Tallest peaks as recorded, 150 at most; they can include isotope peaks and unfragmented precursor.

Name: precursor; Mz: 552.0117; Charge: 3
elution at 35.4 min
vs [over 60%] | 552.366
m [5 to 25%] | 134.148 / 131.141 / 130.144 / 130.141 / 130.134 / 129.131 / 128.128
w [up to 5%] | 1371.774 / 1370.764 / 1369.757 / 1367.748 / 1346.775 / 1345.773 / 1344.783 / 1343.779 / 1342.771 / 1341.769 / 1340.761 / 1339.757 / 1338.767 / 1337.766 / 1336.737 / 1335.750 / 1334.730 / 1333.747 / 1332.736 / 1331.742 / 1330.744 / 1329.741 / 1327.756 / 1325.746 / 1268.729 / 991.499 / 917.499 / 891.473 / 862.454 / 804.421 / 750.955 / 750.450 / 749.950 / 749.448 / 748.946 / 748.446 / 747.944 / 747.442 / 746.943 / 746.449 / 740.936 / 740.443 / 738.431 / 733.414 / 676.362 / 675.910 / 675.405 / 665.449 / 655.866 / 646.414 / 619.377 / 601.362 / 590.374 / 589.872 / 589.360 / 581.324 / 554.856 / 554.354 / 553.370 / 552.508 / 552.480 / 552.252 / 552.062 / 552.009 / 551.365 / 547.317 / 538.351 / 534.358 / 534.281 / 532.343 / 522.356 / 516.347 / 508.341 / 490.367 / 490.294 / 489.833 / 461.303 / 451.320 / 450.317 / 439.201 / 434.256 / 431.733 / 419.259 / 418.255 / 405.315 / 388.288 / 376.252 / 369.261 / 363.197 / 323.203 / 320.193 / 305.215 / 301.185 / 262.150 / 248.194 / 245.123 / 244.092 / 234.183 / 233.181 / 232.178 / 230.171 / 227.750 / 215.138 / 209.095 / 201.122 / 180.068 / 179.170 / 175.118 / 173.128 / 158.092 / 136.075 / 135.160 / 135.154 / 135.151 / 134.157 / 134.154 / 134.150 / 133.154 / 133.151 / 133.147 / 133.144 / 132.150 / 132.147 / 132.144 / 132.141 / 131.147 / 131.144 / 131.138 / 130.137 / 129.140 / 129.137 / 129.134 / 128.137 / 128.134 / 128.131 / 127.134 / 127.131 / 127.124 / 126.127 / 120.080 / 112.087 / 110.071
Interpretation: (tmtpro)-K(tmtpro)LQEALTSR
Match confidence: 0.90
Alternative assignments: none
Modifications: a TMTpro tag on the N-terminus and a TMTpro tag on K1; Formula: C60[13C]14H130N16[15N]4O21; Calculated mass: 1653.0070 Da; Precursor error: +3.8 ppm; Matched intensity: 51%; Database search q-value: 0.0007; Organism: Homo sapiens; Order not fixed by the main ion series: none
Fragment assignments: 175.118: y1, 262.150: y2, 363.197: y3, 547.317: y5, 676.362: y6, 804.421: y7, 917.499: y8, 369.261: b1 2+, 489.833: b3 2+, 554.354: b4 2+, 589.872: b5 2+, 646.414: b6 2+, 158.092: y1-NH3, 245.123: y2-NH3, 552.009: parent 3+, 112.087: imm R-NH3, 305.215: whole tag, 126.127: tag reporter, 127.124: tag reporter, 127.131: tag reporter, 127.134: tag reporter, 128.128: tag reporter, 128.131: tag reporter, 128.134: tag reporter, 128.137: tag reporter, 129.131: tag reporter, 129.134: tag reporter, 129.137: tag reporter, 129.140: tag reporter, 130.134: tag reporter, 130.137: tag reporter, 130.141: tag reporter, 130.144: tag reporter, 131.138: tag reporter, 131.141: tag reporter, 131.144: tag reporter, 131.147: tag reporter, 132.141: tag reporter, 132.144: tag reporter, 132.147: tag reporter, 132.150: tag reporter, 133.144: tag reporter, 133.147: tag reporter, 133.151: tag reporter, 133.154: tag reporter, 134.148: tag reporter, 134.150: tag reporter, 134.154: tag reporter, 134.157: tag reporter, 135.151: tag reporter, 135.154: tag reporter, 135.160: tag reporter, 554.856: b4 2+ isotope, 590.374: b5 2+ isotope

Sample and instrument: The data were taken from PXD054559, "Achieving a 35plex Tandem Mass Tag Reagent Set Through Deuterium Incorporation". Sample: Homo sapiens. Sample details: material: cells. Enzyme: trypsin. The fragmentation method was HCD.